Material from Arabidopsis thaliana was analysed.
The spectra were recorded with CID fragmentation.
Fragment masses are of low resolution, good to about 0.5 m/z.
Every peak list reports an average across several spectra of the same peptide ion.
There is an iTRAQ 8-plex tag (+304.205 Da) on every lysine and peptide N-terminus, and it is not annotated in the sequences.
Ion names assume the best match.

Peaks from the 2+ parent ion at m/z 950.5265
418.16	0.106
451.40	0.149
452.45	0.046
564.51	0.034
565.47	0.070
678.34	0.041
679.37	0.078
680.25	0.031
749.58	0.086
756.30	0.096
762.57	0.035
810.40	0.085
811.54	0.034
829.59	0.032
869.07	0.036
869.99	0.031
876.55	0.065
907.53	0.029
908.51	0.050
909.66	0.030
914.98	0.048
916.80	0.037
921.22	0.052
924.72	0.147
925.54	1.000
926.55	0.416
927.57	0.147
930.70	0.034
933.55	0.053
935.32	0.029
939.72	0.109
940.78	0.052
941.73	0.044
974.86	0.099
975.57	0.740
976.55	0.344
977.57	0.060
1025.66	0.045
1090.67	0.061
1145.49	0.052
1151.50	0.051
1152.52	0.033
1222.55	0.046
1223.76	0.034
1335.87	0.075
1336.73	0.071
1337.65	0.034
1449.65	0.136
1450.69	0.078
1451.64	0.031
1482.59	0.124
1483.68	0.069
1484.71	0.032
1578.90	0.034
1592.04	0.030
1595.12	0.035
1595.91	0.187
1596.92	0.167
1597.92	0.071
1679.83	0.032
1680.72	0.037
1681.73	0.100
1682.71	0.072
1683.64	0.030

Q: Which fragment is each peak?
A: [(451.40, "y1"), (564.51, "y2"), (678.34, "y3"), (749.58, "y4"), (975.57, "y6"), (1090.67, "y7"), (1335.87, "y9"), (1482.59, "y10"), (418.16, "b1"), (565.47, "b2"), (679.37, "b3"), (810.40, "b4"), (925.54, "b5"), (1151.50, "b7"), (1222.55, "b8"), (1449.65, "b10"), (907.53, "b5-18"), (908.51, "b5-17"), (452.45, "y1 13C"), (680.25, "b3 13C"), (811.54, "b4 13C"), (909.66, "b5-17 13C"), (926.55, "b5 13C"), (976.55, "y6 13C"), (1152.52, "b7 13C"), (1450.69, "b10 13C"), (1483.68, "y10 13C")]

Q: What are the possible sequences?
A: LFNMDPEANIK, 0.99

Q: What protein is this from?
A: Trifunctional UDP-glucose 4,6-dehydratase/UDP-4-keto-6-deoxy-D-glucose 3,5-epimerase/UDP-4-keto-L-rhamnose-reductase RHM1 (RHM1, Q9SYM5), residues 268 to 278.

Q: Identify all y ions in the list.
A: y1, y2, y3, y4, y6, y7, y9 and y10.